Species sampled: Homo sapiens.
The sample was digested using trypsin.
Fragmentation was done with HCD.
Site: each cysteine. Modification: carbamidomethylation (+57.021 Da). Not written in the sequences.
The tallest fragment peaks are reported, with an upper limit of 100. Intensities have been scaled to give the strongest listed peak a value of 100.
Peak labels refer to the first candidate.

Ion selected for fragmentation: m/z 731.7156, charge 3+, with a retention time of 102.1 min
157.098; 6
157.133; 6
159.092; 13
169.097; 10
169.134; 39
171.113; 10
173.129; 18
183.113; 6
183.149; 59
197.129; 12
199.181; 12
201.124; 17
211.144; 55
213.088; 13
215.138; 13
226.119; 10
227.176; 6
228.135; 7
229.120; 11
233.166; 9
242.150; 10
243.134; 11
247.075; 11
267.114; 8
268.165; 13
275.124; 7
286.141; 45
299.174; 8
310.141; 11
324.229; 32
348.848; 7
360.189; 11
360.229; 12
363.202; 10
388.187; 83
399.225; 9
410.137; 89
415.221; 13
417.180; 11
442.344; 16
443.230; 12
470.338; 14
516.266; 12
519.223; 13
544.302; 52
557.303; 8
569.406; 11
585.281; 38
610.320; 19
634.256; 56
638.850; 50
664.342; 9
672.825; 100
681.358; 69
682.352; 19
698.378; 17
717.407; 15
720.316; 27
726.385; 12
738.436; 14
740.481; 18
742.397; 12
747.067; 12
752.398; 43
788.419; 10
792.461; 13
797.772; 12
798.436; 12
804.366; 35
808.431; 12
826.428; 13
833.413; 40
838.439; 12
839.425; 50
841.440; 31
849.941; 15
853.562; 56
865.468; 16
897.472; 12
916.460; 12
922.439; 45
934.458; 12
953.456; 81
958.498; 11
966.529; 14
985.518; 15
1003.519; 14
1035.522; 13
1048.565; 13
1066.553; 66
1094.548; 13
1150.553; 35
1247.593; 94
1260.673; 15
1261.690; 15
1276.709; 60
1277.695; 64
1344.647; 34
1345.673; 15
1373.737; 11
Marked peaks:
y3	360.229
y5	610.320
y6	681.358
y7	752.398
y8	839.425
y9	953.456
y10	1066.553
y12	1276.709
y12++	638.850
b3	388.187
b4	519.223
b5	634.256
b7	804.366
y6-NH3	664.342
a2	197.129
a3	360.189
internal GIP	268.165
internal DLG	286.141
internal IPI	324.229
internal DLGI	399.225
internal YMD	410.137
internal MDLG	417.180
Likeliest peptide: [Gln->pyro-Glu]-QIYMDLGIPILNSAASYNVK
How sure: very high
Chemical formula: C100H157N23O30S
Calculated monoisotopic mass: 2192.1187 Da
Intensity explained: 36%
Bond coverage: 12 of 19
Protein: AT-rich interactive domain-containing protein 4A (ARID4A, P29374)
Position in protein: 367-386
Protein's organism: Homo sapiens
Observed mass: 2192.125 Da
Stretches of unproven order: Q1-Y3, L6-G7, P9-I10, S16-Y17, N18-K20